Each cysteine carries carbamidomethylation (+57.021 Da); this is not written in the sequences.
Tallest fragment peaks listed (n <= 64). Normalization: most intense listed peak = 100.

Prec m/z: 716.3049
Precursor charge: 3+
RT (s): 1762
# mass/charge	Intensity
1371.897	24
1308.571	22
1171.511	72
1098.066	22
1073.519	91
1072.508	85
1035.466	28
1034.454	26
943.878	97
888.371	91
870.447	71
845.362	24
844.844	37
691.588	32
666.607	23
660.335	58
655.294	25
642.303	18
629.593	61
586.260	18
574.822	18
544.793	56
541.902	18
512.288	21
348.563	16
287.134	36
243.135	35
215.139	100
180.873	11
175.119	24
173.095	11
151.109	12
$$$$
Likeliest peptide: LEQSGCYHHCVDENIER picked at isotope +1
ID confidence: 0.60
Not ruled out: LEQ[+0.9840]SGCYHHCVDENIER, probability 0.30
The extra dalton could be deamidation or an isotope peak.
Taxon: Homo sapiens
Explained peaks, taking the likeliest candidate:
175.119	y1
215.139	a2
243.135	b2
287.134	y2-NH3
586.260	y9++
660.335	y5
844.844	y13++
888.371	y14++
943.878	y15-NH3++
1034.454	y8
1035.466	y8 M+1
1171.511	y9
1308.571	y10

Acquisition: Organism: Homo sapiens. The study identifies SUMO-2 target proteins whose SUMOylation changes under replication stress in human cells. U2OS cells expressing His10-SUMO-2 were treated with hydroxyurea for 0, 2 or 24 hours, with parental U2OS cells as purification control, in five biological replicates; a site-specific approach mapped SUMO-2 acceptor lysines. Sample details: strain: U2OS; treatment: hydroxyurea; time: 24 h; extract: His10-SUMO-2 conjugate purification (denaturing). Proteolysis was carried out with trypsin. The technique used to fragment the peptides was HCD.